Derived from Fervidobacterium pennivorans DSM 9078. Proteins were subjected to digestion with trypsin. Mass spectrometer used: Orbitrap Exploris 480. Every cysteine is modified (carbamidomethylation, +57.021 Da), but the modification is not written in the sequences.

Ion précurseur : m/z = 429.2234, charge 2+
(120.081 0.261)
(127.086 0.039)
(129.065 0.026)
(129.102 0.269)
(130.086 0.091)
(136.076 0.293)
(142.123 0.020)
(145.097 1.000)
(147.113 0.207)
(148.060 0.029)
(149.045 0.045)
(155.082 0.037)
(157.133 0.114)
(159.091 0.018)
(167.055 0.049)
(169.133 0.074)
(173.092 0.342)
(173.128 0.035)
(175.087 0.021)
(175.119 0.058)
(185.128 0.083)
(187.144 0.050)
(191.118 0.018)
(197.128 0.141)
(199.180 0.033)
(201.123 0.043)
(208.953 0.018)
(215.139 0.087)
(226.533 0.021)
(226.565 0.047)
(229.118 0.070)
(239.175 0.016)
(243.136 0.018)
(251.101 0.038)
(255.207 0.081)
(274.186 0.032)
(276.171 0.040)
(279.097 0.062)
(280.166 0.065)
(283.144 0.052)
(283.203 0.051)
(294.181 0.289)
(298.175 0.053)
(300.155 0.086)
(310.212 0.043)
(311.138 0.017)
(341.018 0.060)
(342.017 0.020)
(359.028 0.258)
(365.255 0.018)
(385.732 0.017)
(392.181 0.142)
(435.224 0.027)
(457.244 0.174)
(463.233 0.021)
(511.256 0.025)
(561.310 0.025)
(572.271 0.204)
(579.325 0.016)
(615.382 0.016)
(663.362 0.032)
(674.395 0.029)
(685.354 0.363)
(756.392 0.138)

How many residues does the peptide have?
The peptide has 7 residues.

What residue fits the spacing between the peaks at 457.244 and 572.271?
The observed gap, 115.027, agrees with the residue mass of aspartate (D), 115.027.

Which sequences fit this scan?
{"TALDYFK": "99%"}

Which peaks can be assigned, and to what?
F immonium	120.081
y1-18	129.102
y1-17	130.086
Y immonium	136.076
a2	145.097
y1	147.113
b2-18	155.082
int. AL-28	157.133
b2	173.092
int. AL	185.128
int. LD-28	201.123
int. LD	229.118
int. DY-28	251.101
y2-18	276.171
int. DY	279.097
int. YF-28	283.144
y2	294.181
int. ALD	300.155
int. YF	311.138
int. LDY	392.181
y3	457.244
y4	572.271
y5	685.354
y6	756.392

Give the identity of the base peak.
m/z 145.097 corresponds to a2, i.e. the first 2 residues (TA), charge 1+, minus CO.